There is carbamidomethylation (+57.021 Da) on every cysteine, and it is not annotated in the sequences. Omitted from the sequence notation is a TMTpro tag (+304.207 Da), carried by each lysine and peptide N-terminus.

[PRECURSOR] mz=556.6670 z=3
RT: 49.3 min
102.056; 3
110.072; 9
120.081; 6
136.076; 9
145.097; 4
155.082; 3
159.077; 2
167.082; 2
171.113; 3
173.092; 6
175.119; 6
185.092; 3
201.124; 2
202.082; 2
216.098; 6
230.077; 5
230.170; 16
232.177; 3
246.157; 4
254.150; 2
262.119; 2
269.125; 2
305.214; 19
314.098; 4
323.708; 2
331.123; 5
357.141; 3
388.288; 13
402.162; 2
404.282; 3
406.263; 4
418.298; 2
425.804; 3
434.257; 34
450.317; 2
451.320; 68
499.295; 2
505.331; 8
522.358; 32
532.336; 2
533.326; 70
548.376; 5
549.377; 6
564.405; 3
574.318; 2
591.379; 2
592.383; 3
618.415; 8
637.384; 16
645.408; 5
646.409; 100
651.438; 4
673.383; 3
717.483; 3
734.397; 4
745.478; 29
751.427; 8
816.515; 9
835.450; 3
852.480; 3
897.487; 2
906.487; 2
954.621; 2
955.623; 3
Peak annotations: 451.32 -> y1, 522.36 -> y2, 637.38 -> y3, 751.43 -> y4, 852.48 -> y5, 434.26 -> b1, 533.33 -> b2, 646.41 -> b3, 745.48 -> b4, 816.52 -> b5, 734.40 -> y4-NH3, 835.45 -> y5-NH3, 906.49 -> y6-NH3, 406.26 -> a1, 505.33 -> a2, 618.42 -> a3, 717.48 -> a4, 145.10 -> internal AT-CO, 155.08 -> internal AT-H2O, 171.11 -> internal VA, 173.09 -> internal AT, 202.08 -> internal ND-CO, 216.10 -> internal TN, 230.08 -> internal ND, 331.12 -> internal TND, 402.16 -> internal ATND, 102.06 -> E immonium, 305.21 -> tag ion
Putative peptide: EVLVATNDAK
Conf.: 0.99
Lower-ranked matches: none close
Modified residues: only the fixed ones
Formula: C61[13C]14H128N14[15N]4O23
Matched intensity: 75%
Backbone bonds with an ion: 9 of 9
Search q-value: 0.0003
Order not shown by the fragments: none

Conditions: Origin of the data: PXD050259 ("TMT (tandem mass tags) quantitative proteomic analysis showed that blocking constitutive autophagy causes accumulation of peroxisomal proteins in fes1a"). Sampled organism(s): Arabidopsis thaliana. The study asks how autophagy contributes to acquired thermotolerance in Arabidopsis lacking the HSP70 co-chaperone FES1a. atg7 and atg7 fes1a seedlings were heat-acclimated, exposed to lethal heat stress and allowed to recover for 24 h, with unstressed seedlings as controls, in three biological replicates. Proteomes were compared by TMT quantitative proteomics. enzyme=trypsin. Instrument used: Q Exactive HF. Fragmentation used: HCD.